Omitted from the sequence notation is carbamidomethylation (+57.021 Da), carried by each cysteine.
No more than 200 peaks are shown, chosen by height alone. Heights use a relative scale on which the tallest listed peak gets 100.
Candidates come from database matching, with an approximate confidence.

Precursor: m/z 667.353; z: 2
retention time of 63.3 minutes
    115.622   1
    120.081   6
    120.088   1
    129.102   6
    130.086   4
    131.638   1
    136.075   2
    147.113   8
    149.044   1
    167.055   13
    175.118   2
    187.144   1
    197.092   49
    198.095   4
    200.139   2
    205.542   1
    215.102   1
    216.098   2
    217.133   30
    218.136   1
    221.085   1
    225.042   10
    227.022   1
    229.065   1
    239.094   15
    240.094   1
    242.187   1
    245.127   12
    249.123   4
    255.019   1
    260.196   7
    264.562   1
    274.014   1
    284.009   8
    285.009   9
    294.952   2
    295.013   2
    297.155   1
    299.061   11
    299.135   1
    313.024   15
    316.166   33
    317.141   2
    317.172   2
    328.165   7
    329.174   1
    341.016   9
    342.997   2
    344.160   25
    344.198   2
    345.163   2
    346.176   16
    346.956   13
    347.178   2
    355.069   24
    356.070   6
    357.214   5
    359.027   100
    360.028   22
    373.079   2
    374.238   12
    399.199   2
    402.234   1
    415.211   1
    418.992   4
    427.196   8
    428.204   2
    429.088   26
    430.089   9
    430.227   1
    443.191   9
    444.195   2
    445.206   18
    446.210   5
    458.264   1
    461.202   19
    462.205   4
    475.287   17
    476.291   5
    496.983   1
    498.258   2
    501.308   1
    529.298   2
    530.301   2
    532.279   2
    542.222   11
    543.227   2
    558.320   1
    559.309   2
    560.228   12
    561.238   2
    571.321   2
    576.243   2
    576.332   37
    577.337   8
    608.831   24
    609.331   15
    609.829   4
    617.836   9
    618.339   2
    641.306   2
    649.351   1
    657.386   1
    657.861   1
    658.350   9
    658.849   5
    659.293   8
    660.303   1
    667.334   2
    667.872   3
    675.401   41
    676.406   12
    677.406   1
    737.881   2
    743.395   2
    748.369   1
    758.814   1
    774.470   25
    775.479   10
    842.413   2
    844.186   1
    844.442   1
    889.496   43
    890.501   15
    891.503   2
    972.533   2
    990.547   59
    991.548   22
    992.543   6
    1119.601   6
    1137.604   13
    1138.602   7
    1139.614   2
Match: (+42.01)-GPFTDVVTTNLK (prob. 0.99)
Molecular formula: C60H96N14O20; Calculated mass: 1332.6925 Da; Stretches of unproven order: none
Peak assignments: 147.113 is y1; 260.196 is y2; 374.238 is y3; 475.287 is y4; 576.332 is y5; 675.401 is y6; 774.470 is y7; 889.496 is y8; 990.547 is y9; 1137.604 is y10; 617.836 is y11^2+; 197.092 is b2; 344.160 is b3; 445.206 is b4; 560.228 is b5; 129.102 is y1-H2O; 130.086 is y1-NH3; 242.187 is y2-H2O; 357.214 is y3-NH3; 458.264 is y4-NH3; 558.320 is y5-H2O; 559.309 is y5-NH3; 657.386 is y6-H2O; 972.533 is y9-H2O; 1119.601 is y10-H2O; 608.831 is y11-H2O^2+; 427.196 is b4-H2O; 542.222 is b5-H2O; 316.166 is a3; 658.350 is parent-H2O^2+; 215.102 is int(DV); 216.098 is int(TN); 217.133 is int(PF-CO); 245.127 is int(PF); 249.123 is int(FT); 328.165 is int(PFT-H2O); 346.176 is int(PFT); 430.227 is int(TTNL); 461.202 is int(PFTD); 120.081 is immonium F; 198.095 is b2 M+1; 218.136 is int(PF-CO) M+1; 317.172 is a3 M+1; 345.163 is b3 M+1; 347.178 is int(PFT) M+1; 428.204 is b4-H2O M+1; 446.210 is b4 M+1; 462.205 is int(PFTD) M+1; 476.291 is y4 M+1; 543.227 is b5-H2O M+1; 577.337 is y5 M+1; 609.331 is y11-H2O^2+ M+1; 609.829 is y11-H2O^2+ M+2; 618.339 is y11^2+ M+1; 658.849 is parent-H2O^2+ M+1; 676.406 is y6 M+1; 677.406 is y6 M+2; 775.479 is y7 M+1; 890.501 is y8 M+1; 891.503 is y8 M+2; 991.548 is y9 M+1; 992.543 is y9 M+2; 1138.602 is y10 M+1; 1139.614 is y10 M+2

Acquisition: The sample material stems from Homo sapiens. Digestion protease: trypsin. Which fragmentation method? HCD.